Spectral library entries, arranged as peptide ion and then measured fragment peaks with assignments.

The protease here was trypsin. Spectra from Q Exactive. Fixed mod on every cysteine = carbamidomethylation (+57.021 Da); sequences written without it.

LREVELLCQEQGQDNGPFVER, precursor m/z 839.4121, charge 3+
162.920 ... 6%
164.407 ... 4%
175.119 ... 28% = y1
178.053 ... 14%
210.026 ... 13%
214.378 ... 5%
242.090 ... 5%
245.131 ... 5% = internal-PF
274.100 ... 6%
289.095 ... 11% = internal-CQ
304.160 ... 10% = y2
329.193 ... 7%
386.206 ... 7% = y3-NH3
392.161 ... 7%
418.143 ... 8%
452.601 ... 7%
515.867 ... 8%
565.465 ... 9%
627.344 ... 66% = b5
647.347 ... 13% = y5
704.374 ... 44% = y6
712.438 ... 10% = a6
724.345 ... 12%
740.439 ... 66% = b6
741.432 ... 28%
744.606 ... 9%
787.884 ... 10%
818.419 ... 49% = y7
825.528 ... 19%
853.514 ... 100% = b7
933.436 ... 19% = y8
941.016 ... 9%
1013.553 ... 17% = b8
1029.914 ... 10%
1113.620 ... 16%
1118.526 ... 47% = y10
2191.068 ... 17%
Confidence: 99%